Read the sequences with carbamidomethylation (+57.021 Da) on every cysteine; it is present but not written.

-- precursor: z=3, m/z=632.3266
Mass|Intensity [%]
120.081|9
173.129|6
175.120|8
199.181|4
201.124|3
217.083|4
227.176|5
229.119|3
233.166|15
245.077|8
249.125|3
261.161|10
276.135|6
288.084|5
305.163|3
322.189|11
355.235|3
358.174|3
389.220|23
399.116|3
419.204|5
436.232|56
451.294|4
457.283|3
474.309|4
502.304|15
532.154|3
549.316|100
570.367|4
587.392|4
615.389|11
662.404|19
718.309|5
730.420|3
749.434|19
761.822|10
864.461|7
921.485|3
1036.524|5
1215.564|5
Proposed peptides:
#1 LFQLLDEN[Deamidated]GDSLINFR	confident
Formula: C85H131N21O28
Cleavages seen: 13 of 15
Protein match: TBC1 domain family member 9 (TBC1D9, Q6ZT07)
Location: 894-909
Order taken from the database: L1-F2, E7-N8
Labelled peaks:
- y1, 175.120
- y2, 322.189
- y3, 436.232
- y4, 549.316
- y5, 662.404
- y6, 749.434
- y7, 864.461
- y8, 921.485
- b2, 261.161
- b3, 389.220
- b4, 502.304
- b5, 615.389
- b6, 730.420
- y2-17, 305.163
- y3-17, 419.204
- b11-18, 1215.564
- a2, 233.166
- a4, 474.309
- a5, 587.392
- int(SL-28), 173.129
- int(LL-28), 199.181
- int(SL), 201.124
- int(DE-28), 217.083
- int(LL), 227.176
- int(LD), 229.119
- int(DE), 245.077
- int(FQ), 276.135
- int(N[Deamidated]GD), 288.084
- int(QLL), 355.235
- immonium F, 120.081

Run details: The sample was prepared from Homo sapiens. Digestion enzyme: trypsin. Fragmentation was carried out by HCD.